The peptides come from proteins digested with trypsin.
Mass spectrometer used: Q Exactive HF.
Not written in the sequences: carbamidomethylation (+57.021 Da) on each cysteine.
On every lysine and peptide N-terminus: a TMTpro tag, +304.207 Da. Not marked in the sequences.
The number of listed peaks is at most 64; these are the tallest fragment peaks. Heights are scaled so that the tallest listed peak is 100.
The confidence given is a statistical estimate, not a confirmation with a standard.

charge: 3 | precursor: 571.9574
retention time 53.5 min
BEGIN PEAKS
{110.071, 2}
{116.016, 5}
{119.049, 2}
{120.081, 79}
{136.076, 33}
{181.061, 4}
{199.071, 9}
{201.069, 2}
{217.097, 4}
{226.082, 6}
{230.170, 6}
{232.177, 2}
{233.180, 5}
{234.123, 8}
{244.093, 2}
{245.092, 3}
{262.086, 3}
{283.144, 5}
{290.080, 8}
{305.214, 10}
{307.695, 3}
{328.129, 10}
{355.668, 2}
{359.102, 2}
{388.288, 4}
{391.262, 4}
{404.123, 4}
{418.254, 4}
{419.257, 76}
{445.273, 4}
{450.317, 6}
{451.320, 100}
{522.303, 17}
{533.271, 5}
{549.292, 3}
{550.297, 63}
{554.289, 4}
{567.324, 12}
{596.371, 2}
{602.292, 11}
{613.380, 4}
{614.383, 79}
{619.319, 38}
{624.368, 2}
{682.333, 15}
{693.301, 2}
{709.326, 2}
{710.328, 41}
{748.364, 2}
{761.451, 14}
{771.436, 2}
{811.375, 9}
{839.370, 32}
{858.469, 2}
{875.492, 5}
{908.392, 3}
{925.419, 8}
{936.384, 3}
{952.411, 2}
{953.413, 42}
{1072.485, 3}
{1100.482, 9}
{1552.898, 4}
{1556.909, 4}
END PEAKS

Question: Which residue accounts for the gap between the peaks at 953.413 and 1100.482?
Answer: The match is phenylalanine (F): gap 147.069, residue mass 147.068.

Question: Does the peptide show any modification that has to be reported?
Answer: None.

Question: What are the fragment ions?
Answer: {"451.320": "y1", "614.383": "y2", "307.695": "y2^2", "761.451": "y3", "875.492": "y4", "419.257": "b1", "550.297": "b2", "710.328": "b3", "839.370": "b4", "953.413": "b5", "1100.482": "b6", "596.371": "y2-H2O", "858.469": "y4-NH3", "533.271": "b2-NH3", "693.301": "b3-NH3", "936.384": "b5-NH3", "391.262": "a1", "522.303": "a2", "682.333": "a3", "811.375": "a4", "925.419": "a5", "1072.485": "a6", "226.082": "EN-H2O internal", "244.093": "EN internal", "262.086": "CE-CO internal", "290.080": "CE internal", "404.123": "CEN internal", "120.081": "imm(F)", "136.076": "imm(Y)", "305.214": "tag ion"}

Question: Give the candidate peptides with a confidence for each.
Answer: NMCENFYK
How sure: 99%

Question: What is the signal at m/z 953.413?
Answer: The m/z 953.413 peak is b5, meaning the first 5 residues (NMCEN), charge 1+.

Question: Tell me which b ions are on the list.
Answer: b1, b2, b3, b4, b5 and b6.